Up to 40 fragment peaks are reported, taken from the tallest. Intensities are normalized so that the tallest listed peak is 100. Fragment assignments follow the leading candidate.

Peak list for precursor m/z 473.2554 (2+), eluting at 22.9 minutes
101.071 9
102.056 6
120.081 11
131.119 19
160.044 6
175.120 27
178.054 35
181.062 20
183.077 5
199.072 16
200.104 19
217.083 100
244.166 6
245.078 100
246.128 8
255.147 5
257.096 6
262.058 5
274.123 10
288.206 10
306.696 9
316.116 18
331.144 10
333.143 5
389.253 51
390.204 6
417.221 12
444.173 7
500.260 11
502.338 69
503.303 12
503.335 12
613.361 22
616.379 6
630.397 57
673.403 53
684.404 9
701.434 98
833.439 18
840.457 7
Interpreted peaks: 175.120 (y1+) | 288.206 (y2+) | 389.253 (y3+) | 502.338 (y4+) | 630.397 (y5+) | 701.434 (y6+) | 245.078 (b2+) | 316.116 (b3+) | 444.173 (b4+) | 306.696 (y5-H2O++) | 684.404 (y6-NH3+) | 217.083 (a2+) | 200.104 (int(AQ)) | 101.071 (imm. Q) | 102.056 (imm. E)
Putative peptide: DEAQITLR
Confidence: 0.99
PTMs: none
Formula: C39H68N12O15
Theoretical neutral mass: 944.4927 Da
Mass error: +3.7 ppm
Intensity explained: 64%
Backbone bonds with an ion: 6 of 7

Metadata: The study covers Methylocystis rosea SV97 and Methylocapsa palsarum. Conditions of this sample: strain: MG08; material: cells from filter culture. The protease used was trypsin. For these measurements the instrument was Orbitrap Exploris 480 and fragmentation was done by HCD.